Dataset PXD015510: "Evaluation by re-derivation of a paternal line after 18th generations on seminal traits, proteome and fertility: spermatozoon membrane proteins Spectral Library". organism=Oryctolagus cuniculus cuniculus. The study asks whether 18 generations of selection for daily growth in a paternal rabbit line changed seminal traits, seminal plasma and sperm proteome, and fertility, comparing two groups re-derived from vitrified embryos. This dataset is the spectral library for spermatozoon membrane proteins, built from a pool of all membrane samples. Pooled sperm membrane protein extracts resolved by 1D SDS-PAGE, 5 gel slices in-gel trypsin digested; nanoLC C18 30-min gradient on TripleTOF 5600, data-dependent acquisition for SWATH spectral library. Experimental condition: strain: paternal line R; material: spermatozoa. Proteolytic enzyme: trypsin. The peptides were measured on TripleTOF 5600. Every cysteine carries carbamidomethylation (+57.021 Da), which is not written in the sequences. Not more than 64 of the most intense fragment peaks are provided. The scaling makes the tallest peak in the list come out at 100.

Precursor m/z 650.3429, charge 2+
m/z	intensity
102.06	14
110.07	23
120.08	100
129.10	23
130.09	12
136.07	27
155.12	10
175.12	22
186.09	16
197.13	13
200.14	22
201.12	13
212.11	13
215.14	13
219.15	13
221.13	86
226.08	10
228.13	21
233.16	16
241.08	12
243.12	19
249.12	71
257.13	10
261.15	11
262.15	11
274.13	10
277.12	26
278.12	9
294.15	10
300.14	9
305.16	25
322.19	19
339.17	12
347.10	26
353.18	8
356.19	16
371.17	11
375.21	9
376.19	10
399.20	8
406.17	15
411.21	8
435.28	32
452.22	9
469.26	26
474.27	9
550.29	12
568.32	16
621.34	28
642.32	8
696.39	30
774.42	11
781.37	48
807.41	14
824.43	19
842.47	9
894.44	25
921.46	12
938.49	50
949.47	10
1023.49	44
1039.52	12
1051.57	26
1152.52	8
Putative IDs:
1. TFLNQQVFFR (very high)
Molecular formula: C62H90N16O15
Explained intensity: 46%
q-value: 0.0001
Measured neutral mass: 1298.671 Da
Matched peaks:
ion	m/z
F immonium	120.08
y1	175.12
int(LN-CO)	200.14
a2	221.13
int(LN)	228.13
b2	249.12
y2-NH3	305.16
y2	322.19
int(LNQ)	356.19
int(NQQ)	371.17
y3-NH3	452.22
y3	469.26
y4	568.32
y5	696.39
y6-NH3	807.41
y6	824.43
y7-NH3	921.46
y7	938.49
y8	1051.57